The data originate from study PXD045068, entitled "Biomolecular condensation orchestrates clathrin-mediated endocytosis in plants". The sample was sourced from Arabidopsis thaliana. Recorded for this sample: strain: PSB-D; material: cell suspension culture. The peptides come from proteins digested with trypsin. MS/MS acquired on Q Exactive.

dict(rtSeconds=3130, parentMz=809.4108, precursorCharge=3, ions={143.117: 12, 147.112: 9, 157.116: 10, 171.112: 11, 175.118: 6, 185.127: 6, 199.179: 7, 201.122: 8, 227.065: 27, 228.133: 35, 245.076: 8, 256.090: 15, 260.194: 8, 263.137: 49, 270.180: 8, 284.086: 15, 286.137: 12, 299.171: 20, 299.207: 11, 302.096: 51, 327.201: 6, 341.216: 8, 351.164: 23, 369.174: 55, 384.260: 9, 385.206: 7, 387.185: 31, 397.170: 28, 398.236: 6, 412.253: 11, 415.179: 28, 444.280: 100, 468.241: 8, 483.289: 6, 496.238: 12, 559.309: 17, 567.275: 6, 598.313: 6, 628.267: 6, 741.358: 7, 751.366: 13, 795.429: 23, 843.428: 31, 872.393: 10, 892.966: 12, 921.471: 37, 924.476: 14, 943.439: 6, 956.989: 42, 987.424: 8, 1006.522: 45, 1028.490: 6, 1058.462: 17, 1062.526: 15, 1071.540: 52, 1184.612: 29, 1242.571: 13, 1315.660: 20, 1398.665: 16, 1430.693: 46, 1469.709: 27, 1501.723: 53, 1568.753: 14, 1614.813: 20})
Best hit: EDGIVAGVALADMIFEHVDPSLK, very high, 99%
Mods: none
Error: -3.8 ppm
Intensity explained: 71%
Backbone bonds with an ion: 19 of 22
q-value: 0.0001
Residues whose order the peaks leave open: E1-D2, H17-V18, P20-S21
Ions assigned: 444.280 is y(4), 1501.723 is y(13), 1071.540 is y(9), 302.096 is b(3), 1430.693 is y(12), 1006.522 is y(19)++, 956.989 is y(18)++, 921.471 is y(17)++, 228.133 is internal-VAG, 387.185 is a(4), 843.428 is y(15)++, 1184.612 is y(10), 397.170 is b(4)-H2O, 415.179 is b(4), 227.065 is b(2)-H2O, 795.429 is y(7), 1315.660 is y(11), 1614.813 is y(14), 299.171 is internal-AGVA, 559.309 is y(5), 284.086 is b(3)-H2O, 924.476 is y(8), 751.366 is y(13)++, 286.137 is internal-DGI, 892.966 is y(16)++, 143.117 is internal-GI-CO, 496.238 is b(5)-H2O, 171.112 is internal-GI, 147.112 is y(1), 201.122 is internal-SL, 245.076 is b(2), 270.180 is internal-GIV, 260.194 is y(2), 341.216 is internal-GIVA, 385.206 is internal-DGIV, 327.201 is internal-VAGV, 567.275 is b(6)-H2O, 185.127 is internal-AL